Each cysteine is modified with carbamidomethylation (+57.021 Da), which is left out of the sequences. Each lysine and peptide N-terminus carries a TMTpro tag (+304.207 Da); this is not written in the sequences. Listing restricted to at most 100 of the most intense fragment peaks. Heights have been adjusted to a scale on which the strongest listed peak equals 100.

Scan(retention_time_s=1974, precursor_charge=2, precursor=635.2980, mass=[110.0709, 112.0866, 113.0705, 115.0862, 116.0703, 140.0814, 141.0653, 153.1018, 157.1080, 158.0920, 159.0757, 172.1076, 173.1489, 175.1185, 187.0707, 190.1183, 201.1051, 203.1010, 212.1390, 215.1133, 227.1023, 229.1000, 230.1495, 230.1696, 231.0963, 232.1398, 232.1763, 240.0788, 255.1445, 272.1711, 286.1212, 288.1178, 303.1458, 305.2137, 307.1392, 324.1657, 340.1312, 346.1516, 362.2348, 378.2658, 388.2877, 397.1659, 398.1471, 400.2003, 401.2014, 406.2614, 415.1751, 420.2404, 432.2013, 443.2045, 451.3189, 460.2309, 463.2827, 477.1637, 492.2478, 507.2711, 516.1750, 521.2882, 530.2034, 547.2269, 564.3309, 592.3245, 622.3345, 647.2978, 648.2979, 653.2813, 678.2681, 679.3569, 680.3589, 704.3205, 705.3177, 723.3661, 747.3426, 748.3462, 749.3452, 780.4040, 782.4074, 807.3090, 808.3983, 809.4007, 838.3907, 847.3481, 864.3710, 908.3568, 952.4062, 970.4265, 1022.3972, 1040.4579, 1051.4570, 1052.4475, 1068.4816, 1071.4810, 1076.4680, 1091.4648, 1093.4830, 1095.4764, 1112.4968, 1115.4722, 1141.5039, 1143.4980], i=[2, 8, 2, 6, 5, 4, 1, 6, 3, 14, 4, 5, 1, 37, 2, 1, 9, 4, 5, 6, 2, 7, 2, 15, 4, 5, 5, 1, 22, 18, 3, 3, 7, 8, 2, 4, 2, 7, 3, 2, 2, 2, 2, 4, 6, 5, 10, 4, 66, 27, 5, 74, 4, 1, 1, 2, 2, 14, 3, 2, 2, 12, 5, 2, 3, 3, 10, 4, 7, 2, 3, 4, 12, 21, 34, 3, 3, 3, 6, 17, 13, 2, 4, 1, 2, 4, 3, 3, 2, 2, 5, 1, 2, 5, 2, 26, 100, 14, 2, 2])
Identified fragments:
ion	m/z
y1	175.12
y2	272.17
y3	432.20
y4	547.23
y5	678.27
y6	807.31
y7	908.36
b1	362.23
b2	463.28
b3	592.32
b4	723.37
b5	838.39
b7	1095.48
y1-H2O	157.11
y1-NH3	158.09
y2-NH3	255.14
y3-NH3	415.18
y4-NH3	530.20
a3	564.33
int. TEMD	477.16
immonium R-NH3	112.09
whole tag	305.21
Potential peptides:
- GTEMDCPR 99%
PTMs: only the fixed ones; Formula: C44[13C]7H85N13[15N]2O18S2; Calculated monoisotopic mass: 1268.5814 Da; Backbone bonds with an ion: 7 of 7; Source protein: Receptor-interacting serine/threonine-protein kinase 3 (Ripk3, Q9QZL0)
Looks chimeric with: TDTGEPMGR, 2+, precursor 634.32. Ions: y2 232.14, y4 460.23, b2 521.29, b3 622.33, b4 679.36, y7 747.34, b5 808.40

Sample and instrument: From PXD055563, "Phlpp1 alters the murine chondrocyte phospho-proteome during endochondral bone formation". The sample comes from Mus musculus. Experimental condition: material: chondrocytes; extract: total protein (unenriched); fraction: 11. Proteolysis: trypsin. Note that the instrument was Orbitrap Fusion Lumos.